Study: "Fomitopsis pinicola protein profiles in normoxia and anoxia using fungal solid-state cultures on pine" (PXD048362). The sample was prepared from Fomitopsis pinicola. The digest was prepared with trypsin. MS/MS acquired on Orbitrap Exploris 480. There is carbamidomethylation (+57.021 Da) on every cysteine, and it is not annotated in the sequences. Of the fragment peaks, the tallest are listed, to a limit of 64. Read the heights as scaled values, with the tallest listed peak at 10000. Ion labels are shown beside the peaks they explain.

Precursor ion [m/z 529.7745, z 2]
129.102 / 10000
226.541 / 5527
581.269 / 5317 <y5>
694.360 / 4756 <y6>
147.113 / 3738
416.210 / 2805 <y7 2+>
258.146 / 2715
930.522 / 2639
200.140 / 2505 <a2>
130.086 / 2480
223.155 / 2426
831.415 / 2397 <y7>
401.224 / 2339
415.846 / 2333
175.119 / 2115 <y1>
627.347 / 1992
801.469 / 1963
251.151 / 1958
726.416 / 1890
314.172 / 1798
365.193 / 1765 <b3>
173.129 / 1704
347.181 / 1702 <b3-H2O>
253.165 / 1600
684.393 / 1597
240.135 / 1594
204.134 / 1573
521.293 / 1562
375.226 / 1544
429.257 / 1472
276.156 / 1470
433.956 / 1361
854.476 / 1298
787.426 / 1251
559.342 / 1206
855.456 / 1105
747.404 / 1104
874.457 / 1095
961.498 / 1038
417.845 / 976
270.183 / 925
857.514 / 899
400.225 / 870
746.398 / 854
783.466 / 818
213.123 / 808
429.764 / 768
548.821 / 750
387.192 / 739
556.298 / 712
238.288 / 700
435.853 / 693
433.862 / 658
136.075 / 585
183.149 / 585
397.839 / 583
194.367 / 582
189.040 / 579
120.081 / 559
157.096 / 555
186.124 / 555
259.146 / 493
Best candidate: NLHISTMSR, good
Mods: none
Formula: C43H75N15O14S
Stretches of unproven order: N1-L2, S5-S8